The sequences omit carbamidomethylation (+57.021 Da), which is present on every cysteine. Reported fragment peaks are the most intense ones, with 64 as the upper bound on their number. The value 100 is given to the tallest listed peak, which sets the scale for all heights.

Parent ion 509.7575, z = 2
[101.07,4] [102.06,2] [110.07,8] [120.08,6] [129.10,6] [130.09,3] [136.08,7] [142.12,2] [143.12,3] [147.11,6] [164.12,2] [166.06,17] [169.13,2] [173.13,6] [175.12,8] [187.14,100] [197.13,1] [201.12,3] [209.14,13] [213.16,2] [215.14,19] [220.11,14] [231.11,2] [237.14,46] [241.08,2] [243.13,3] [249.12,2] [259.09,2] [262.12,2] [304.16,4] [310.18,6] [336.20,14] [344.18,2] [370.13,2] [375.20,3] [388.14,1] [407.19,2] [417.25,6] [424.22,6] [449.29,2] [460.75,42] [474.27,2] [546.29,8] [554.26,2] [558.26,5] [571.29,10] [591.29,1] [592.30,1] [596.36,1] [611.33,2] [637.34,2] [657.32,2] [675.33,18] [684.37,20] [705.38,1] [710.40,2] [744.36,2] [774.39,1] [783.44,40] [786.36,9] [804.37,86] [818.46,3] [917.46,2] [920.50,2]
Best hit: TIEEELER
Reliability: 99%
Lower-ranked matches: none
PTMs: none; Calculated monoisotopic mass: 1017.4979 Da; Matched intensity: 46%; Backbone bonds with an ion: 7 of 7; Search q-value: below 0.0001; Taxon: Cricetulus griseus; Observed mass: 1017.500 Da; Stretches of unproven order: none
Assignments:
* 102.06 = imm. E
* 175.12 = y1
* 187.14 = a2
* 197.13 = b2-H2O
* 215.14 = b2
* 241.08 = int. EE-H2O
* 243.13 = int. IE
* 259.09 = int. EE
* 304.16 = y2
* 344.18 = b3
* 370.13 = int. EEE-H2O
* 388.14 = int. EEE
* 417.25 = y3
* 546.29 = y4
* 657.32 = y5-H2O
* 675.33 = y5
* 786.36 = y6-H2O
* 804.37 = y6
* 917.46 = y7
Likely also present: VHVIFNYK/2 at m/z 510.29, with y1 147.11, b2 237.14, y2 310.18, b3 336.20, y3 424.22, b4 449.29, y4 571.29, b5 596.36, y5 684.37, b6 710.40, y6 783.44, y7 920.50

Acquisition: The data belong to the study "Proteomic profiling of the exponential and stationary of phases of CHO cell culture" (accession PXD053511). Sample: Cricetulus griseus. Recorded for this sample: strain: CHO-K1GS (non-antibody producing); material: cell pellet; medium: CD FortiCHO with 4 mM L-glutamine; treatment: cycloheximide before harvest; dose: 100 µg/ml for 5 min; time: 96 h (exponential phase). Proteins were cut into peptides with trypsin. Instrument used: Orbitrap Eclipse. Fragmentation used: HCD.